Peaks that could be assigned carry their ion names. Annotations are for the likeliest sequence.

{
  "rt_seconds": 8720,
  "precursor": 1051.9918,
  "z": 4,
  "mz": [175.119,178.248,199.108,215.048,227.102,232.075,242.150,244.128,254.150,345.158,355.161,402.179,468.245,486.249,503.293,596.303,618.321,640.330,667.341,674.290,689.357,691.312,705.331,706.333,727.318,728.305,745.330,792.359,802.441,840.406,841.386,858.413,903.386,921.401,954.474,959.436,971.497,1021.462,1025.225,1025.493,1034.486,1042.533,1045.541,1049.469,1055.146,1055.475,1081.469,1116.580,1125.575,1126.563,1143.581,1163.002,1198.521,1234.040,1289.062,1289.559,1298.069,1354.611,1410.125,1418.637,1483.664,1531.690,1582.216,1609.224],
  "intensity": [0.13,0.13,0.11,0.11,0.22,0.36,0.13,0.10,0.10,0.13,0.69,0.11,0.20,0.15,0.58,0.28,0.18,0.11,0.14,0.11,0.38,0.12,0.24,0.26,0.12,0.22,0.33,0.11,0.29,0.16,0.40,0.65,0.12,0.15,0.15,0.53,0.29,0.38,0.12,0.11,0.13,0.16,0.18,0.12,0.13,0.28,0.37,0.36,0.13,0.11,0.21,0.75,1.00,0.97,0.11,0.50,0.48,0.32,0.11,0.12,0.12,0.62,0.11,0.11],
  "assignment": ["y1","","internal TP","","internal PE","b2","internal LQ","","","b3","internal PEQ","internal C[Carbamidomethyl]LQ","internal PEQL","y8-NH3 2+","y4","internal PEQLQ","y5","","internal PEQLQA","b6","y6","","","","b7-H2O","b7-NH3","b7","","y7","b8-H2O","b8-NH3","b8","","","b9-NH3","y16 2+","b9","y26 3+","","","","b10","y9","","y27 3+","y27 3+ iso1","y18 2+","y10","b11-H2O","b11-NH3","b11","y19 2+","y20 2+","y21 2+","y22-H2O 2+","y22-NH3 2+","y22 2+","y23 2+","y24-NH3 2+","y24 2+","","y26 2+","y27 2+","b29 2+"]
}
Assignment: AC[Carbamidomethyl]LQNSAIIATPEQLQAAYEDGFH[Carbamidomethyl]QC[Carbamidomethyl]DAGWLADQTVR
Confidence: 65%
Alternatives: AC[Carbamidomethyl]LQNSAIIATPEQLQAAYEDGFHQC[Carbamidomethyl]D[Carbamidomethyl]AGWLADQTVR (5%)
These differ only in where the modification sits.
Neutral mass: 4203.938 Da

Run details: Sampled organism(s): Homo sapiens. Sample details: material: intervertebral disc; extract: 4M guanidine hydrochloride extract, tryptic peptides; fraction: high pH reversed-phase fraction 2. Enzyme: trypsin. Measured on Orbitrap Fusion Lumos (HCD).